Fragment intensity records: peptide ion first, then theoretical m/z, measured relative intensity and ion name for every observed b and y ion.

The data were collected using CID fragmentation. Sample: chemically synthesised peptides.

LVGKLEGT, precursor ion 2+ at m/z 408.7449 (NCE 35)
213.160	31	b2+
604.330	100	y6+
640.403	3	b6+
697.424	2	b7+
703.398	5	y7+

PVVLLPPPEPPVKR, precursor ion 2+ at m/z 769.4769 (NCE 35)
296.197	9	b3+
409.281	20	b4+
508.798	10	y9++
522.365	25	b5+
596.388	6	y5+
619.418	4	b6+
621.882	1	y11++
671.416	1	y12++
716.471	2	b7+
720.951	1	y13++
725.430	3	y6+
822.483	2	y7+
919.536	4	y8+
942.566	2	b9+
1016.589	100	y9+
1129.673	4	y10+
1363.835	3	b13+

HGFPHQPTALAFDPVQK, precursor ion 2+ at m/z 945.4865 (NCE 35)
275.171	2	y2+
342.156	8	b3+
374.240	1	y3+
439.209	2	b4+
451.717	1	b8++
471.293	85	y4+
576.268	6	b5+
579.296	4	b11++
586.320	6	y5+
593.827	4	y11++
652.830	2	b12++
657.856	2	y12++
704.326	31	b6+
710.344	8	b13++
726.386	23	y13++
733.388	6	y6+
758.870	3	b14++
774.912	10	y14++
801.379	2	b7+
804.425	11	y7+
808.404	10	b15++
848.446	23	y15++
872.434	27	b16++
876.957	22	y16++
902.427	4	b8+
917.509	7	y8+
973.464	5	b9+
988.546	3	y9+
1086.548	9	b10+
1089.594	2	y10+
1157.585	8	b11+
1186.647	59	y11+
1304.653	10	b12+
1314.705	7	y12+
1419.680	100	b13+
1451.764	2	y13+
1548.817	27	y14+
1615.802	6	b15+

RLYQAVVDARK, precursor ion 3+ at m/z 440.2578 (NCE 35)
147.113	2	y1+
187.629	6	y3++
245.143	4	y4++
270.192	2	b2+
281.161	16	b4++
294.677	29	y5++
303.214	3	y2+
316.679	22	b5++
344.211	16	y6++
366.214	7	b6++
374.251	32	y3+
379.730	6	y7++
415.748	5	b7++
433.256	7	b3+
489.278	61	y4+
561.314	32	b4+
581.833	1	y10++
586.830	13	b10++
588.346	100	y5+
632.352	88	b5+
687.415	14	y6+
731.420	28	b6+
758.452	4	y7+
830.488	1	b7+
945.515	2	b8+

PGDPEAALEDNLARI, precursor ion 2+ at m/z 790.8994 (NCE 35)
270.108	26	b3+
288.203	8	y2+
359.240	10	y3+
367.161	4	b4+
472.324	7	y4+
496.204	18	b5+
567.241	25	b6+
586.367	53	y5+
607.822	1	y11++
638.278	35	b7+
656.349	82	y12++
701.394	56	y6+
713.862	2	y13++
725.352	83	b14++
742.373	6	y14++
751.362	27	b8+
830.437	75	y7+
880.405	18	b9+
943.521	100	y8+
995.432	29	b10+
1014.558	81	y9+
1085.595	56	y10+
1109.475	3	b11+
1214.638	10	y11+
1222.559	7	b12+
1293.596	6	b13+
1311.690	71	y12+
1426.717	4	y13+
1483.739	4	y14+